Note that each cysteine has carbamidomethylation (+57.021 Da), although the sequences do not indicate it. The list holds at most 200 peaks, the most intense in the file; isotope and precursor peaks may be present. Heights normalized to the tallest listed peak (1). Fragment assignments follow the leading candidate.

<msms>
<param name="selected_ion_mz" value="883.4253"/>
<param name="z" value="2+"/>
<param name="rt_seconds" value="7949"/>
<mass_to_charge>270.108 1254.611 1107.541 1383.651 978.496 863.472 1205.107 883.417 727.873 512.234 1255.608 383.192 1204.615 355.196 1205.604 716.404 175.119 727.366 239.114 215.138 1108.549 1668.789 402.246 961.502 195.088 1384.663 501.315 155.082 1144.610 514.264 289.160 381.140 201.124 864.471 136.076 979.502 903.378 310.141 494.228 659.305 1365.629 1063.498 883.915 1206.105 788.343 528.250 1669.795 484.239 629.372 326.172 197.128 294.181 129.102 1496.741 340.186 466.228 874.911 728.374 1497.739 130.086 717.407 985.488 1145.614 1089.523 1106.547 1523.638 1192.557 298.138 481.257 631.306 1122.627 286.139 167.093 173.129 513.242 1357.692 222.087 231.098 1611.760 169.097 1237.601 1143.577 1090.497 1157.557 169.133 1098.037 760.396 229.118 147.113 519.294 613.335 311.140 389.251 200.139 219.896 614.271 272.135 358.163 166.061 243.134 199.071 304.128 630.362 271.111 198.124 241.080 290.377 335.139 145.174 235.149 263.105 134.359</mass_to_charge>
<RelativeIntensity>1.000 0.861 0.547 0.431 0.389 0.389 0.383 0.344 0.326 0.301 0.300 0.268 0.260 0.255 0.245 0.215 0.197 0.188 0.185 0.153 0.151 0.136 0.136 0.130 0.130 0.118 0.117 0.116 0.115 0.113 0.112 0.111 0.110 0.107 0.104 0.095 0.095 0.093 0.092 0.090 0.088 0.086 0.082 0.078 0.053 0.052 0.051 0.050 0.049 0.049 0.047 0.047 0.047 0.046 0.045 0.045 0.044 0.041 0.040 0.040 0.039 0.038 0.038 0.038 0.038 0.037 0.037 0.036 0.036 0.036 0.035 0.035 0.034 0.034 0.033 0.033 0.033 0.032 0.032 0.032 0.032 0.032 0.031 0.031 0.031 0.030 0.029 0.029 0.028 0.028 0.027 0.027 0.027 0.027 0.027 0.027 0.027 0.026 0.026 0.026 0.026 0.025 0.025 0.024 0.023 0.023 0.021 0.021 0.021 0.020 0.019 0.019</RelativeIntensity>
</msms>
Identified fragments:
  175.119 y1 +R
  289.160 y2 +N
  402.246 y3 +I
  501.315 y4 +V
  629.372 y5 +Q
  716.404 y6 +S
  863.472 y7 +F
  978.496 y8 +D
  1107.541 y9 +E
  1254.611 y10 +F
  1383.651 y11 +E
  1496.741 y12 +L
  1611.760 y13 +D
  1668.789 y14 +G
  155.082 b2 +PG
  270.108 b3 +D
  383.192 b4 +L
  512.234 b5 +E
  659.305 b6 +F
  788.343 b7 +E
  903.378 b8 +D
  272.135 y2-NH3
  1089.523 y9-H2O
  1365.629 y11-H2O
  494.228 b5-H2O
  355.196 a4
  484.239 a5
  631.306 a6
  874.911 p-NH3²⁺
  883.417 p²⁺
  201.124 internal DL-CO
  215.138 internal LE-CO
  229.118 internal DL
  243.134 internal LE
  286.139 internal GDL
  358.163 internal DLE
  271.111 b3 isotope
  513.242 b5 isotope
  717.407 y6 isotope
  864.471 y7 isotope
  883.915 p²⁺ isotope
  979.502 y8 isotope
  1108.549 y9 isotope
  1255.608 y10 isotope
  1384.663 y11 isotope
  1497.739 y12 isotope
  1669.795 y14 isotope
Peptide: PGDLEFEDFSQVINR, confident
PTMs: none; Formula: C78H116N20O27; Calculated monoisotopic mass: 1764.8319 Da; Precursor mass error: +2.4 ppm; Share of listed intensity explained: 66%; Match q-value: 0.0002; Protein match: Cdc42-interacting protein 4 (Trip10, Q8CJ53); Location: 279-293; Order not fixed by the main ion series: none

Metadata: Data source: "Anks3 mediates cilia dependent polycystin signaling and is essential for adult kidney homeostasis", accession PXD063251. The sample under study is from Mus musculus. Sample details: strain: Pkd1 flox/flox; Pax8rtTA; TetOCre; material: primary kidney cell culture; extract: anti-Anks3 immunoprecipitate, 75 kDa gel band. Cleavage enzyme: trypsin. For these measurements the instrument was Q Exactive Plus.